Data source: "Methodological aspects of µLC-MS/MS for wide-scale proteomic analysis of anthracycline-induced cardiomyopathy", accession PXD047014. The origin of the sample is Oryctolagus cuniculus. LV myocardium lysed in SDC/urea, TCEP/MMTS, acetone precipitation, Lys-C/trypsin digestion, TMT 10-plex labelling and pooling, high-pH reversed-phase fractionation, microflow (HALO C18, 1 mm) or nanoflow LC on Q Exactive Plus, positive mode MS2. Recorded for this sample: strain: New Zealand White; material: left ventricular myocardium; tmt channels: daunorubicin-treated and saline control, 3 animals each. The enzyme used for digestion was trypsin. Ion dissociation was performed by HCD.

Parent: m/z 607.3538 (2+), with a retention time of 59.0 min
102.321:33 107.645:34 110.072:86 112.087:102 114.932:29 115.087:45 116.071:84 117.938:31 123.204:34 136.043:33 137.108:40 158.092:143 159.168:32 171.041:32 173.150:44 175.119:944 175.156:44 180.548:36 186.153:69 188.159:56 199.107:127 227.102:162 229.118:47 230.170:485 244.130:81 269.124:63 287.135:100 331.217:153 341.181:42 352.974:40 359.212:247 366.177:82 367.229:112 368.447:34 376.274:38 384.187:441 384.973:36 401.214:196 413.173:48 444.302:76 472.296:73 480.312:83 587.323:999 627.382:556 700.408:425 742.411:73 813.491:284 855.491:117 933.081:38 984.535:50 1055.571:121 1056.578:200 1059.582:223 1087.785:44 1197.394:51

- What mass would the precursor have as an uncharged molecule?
  That works out to 1212.693 Da: (m/z − 1.00728) × 2.

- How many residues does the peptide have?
  Number of residues: 8.

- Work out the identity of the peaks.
  175.119 = y1 +R, 401.214 = y3 +PE, 627.382 = y5 +IL, 742.411 = y6 +D, 855.491 = y7 +I, 359.212 = b1 +[TMT6plex]-E, 472.296 = b2 +I, 587.323 = b3 +D, 700.408 = b4 +I, 813.491 = b5 +L, 158.092 = y1-NH3, 287.135 = y2-NH3, 384.187 = y3-NH3, 331.217 = a1, 444.302 = a2, 199.107 = int. PE-CO, 227.102 = int. PE, 229.118 = int. ID, 112.087 = imm. R-NH3, 230.170 = whole tag

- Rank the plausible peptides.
  * [TMT6plex]-EIDILPER: very strong